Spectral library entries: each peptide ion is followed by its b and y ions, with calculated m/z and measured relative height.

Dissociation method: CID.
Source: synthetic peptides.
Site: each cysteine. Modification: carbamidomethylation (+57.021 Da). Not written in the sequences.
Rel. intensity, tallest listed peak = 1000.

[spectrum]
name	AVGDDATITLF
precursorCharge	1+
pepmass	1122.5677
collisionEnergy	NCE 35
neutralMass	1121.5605
m/z  Abund  assignment
458.1881  60  b5+
493.3021  20  y4+
529.2253  20  b6+
594.3497  60  y5+
630.2729  100  b7+
743.3570  440  b8+
844.4047  280  b9+
895.4407  60  y8+
952.4622  20  y9+
957.4888  1000  b10+
1051.5306  40  y10+

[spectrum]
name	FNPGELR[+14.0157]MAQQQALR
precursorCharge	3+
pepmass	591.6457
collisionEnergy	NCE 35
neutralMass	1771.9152
m/z  Abund  assignment
262.1186  130  b2+
487.2987  10  y4+
515.7606  30  b9++
558.3088  10  y9++
579.7899  40  b10++
614.8508  40  y10++
615.3573  30  y5+
679.3721  10  y11++
707.8484  30  b12++
743.4158  20  y6+
756.4092  1000  y13++
813.4307  20  y14++

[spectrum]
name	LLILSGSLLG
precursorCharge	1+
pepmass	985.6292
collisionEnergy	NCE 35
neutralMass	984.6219
m/z  Abund  assignment
453.3435  10  b4+
533.2930  20  y6+
540.3755  20  b5+
597.3970  30  b6+
646.3770  30  y7+
684.4291  160  b7+
759.4611  10  y8+
797.5131  690  b8+
910.5972  1000  b9+